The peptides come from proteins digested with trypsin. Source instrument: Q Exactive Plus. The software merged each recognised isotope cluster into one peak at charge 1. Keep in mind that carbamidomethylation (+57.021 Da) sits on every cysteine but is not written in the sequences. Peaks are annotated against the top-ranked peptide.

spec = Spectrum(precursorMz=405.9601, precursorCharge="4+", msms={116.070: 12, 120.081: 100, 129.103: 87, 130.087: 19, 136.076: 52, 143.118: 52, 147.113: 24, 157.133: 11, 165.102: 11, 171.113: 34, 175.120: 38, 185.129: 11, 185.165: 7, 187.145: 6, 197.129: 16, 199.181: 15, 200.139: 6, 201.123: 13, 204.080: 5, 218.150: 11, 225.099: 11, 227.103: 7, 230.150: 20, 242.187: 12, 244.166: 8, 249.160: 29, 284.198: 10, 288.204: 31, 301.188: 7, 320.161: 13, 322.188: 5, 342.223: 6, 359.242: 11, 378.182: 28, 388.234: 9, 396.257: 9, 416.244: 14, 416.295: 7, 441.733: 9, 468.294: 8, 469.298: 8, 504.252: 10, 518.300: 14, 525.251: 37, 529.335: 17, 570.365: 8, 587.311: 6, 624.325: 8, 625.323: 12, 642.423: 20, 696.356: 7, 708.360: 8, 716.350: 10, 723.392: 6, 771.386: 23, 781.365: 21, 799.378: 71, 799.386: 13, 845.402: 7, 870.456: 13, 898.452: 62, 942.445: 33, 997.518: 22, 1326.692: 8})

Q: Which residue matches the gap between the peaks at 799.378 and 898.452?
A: Peak-to-peak difference 99.074; matches valine (V), residue mass 99.068.

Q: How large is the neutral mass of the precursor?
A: Taking the proton mass 1.00728 off the m/z and then multiplying by 4 gives 1619.811 Da.

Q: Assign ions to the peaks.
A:
| m/z | ion |
|---|---|
| 147.11 | y1 +K |
| 218.15 | y2 +A |
| 378.18 | y3 +C |
| 525.25 | y4 +F |
| 624.33 | y5 +V |
| 723.39 | y6 +V |
| 242.19 | b2 +KI |
| 504.25 | b4 +M[+15.9949]D |
| 799.38 | b7 +ASH |
| 898.45 | b8 +V |
| 997.52 | b9 +V |
| 129.10 | y1-18 |
| 130.09 | y1-17 |
| 200.14 | y2-18 |
| 201.12 | y2-17 |
| 781.37 | b7-18 |
| 771.39 | a7 |
| 870.46 | a8 |
| 120.08 | Imm-F |

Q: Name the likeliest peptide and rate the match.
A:
1) KIM[+15.9949]DASHVVVFCAK (confidence 95%)
2) KM[+15.9949]LDASHVVVFCAK (confidence 5%)

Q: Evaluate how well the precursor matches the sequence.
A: Theoretical m/z = 405.9614, thus error = -3.1 ppm.